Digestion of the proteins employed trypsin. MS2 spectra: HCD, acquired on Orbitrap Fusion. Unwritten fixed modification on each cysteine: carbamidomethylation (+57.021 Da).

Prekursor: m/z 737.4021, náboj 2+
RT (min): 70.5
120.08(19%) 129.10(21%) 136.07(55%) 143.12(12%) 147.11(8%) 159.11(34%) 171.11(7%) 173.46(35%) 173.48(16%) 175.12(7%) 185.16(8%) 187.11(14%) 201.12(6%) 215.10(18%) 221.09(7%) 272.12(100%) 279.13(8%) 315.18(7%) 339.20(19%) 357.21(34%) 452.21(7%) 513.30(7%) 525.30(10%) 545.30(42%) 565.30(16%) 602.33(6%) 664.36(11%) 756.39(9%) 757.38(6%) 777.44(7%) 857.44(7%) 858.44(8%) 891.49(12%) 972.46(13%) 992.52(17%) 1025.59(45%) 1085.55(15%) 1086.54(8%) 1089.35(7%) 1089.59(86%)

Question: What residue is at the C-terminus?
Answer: K, that is, lysine.

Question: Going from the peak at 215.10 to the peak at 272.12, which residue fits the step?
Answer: The step is 57.02; glycine (G) has residue mass 57.02 and matches it.

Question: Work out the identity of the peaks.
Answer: 147.11 = y1 | 452.21 = y4 | 565.30 = y5 | 664.36 = y6 | 777.44 = y7 | 891.49 = y8 | 1089.59 = y10 | 545.30 = y10++ | 215.10 = b2 | 272.12 = b3 | 129.10 = y1-H2O | 1025.59 = y10-CH4SO | 513.30 = y10-CH4SO++ | 187.11 = a2 | 143.12 = internal GL-CO | 171.11 = internal GL | 525.30 = internal PTNLV

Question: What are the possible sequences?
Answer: VDGLPTNLVIM[Oxidation]GTK
How sure: very high

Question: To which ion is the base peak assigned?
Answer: What appears at m/z 272.12 is b3, namely the first 3 residues (VDG), charge 1+.

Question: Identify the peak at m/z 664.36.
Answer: The ion observed at m/z 664.36 is y6. It represents the last 6 residues (VIMGTK), charge 1+.